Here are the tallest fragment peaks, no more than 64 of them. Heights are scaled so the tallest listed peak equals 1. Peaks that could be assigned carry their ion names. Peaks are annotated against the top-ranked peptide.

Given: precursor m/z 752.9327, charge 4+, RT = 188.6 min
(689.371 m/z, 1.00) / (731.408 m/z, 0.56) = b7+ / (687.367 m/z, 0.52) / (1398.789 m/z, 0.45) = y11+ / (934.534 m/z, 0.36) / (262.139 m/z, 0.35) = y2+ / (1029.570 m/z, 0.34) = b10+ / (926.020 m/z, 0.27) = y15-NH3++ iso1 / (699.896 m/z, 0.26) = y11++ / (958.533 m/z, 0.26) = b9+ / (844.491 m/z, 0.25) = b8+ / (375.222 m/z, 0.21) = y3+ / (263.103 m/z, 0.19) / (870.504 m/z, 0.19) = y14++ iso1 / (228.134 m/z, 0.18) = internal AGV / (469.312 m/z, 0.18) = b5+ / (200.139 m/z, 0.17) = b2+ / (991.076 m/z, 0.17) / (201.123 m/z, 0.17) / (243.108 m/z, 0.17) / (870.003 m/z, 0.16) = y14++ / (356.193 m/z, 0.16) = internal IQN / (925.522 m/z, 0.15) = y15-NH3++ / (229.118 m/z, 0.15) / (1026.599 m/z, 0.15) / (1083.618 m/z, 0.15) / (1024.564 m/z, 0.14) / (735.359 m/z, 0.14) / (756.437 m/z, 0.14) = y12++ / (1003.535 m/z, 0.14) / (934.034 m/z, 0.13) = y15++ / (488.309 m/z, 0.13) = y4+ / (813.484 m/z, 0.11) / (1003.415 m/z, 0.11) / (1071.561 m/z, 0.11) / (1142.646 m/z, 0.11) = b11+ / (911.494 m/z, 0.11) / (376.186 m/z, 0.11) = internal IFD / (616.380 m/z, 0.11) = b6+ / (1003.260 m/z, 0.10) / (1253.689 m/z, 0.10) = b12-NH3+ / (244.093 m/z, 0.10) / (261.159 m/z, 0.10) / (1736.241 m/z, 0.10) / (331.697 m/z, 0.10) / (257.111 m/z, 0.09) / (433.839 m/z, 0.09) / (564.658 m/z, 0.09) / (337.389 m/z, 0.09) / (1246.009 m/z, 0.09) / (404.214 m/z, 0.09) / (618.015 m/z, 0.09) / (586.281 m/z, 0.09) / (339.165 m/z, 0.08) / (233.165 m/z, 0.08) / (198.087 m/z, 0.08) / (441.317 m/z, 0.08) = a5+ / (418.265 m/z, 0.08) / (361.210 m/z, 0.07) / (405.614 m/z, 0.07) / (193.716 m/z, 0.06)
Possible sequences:
* KAGVIFDINAIQNILPHRYPFLLIDK, confident, 99%
Calculated mass: 3007.7011 Da | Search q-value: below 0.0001 | Protein match: Bifunctional enzyme LpxC/FabZ (lpxC/fabZ, Q8KBX0) | Residues: 319-344 | Species: Chlorobaculum tepidum

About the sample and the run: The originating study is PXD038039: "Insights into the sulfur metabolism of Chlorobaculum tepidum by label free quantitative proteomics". The biological material was derived from Chlorobaculum tepidum TLS. Recorded for this sample: material: whole cell lysate; time: 20 hours post incubation. The protease used was trypsin. Fragmentation mode: HCD.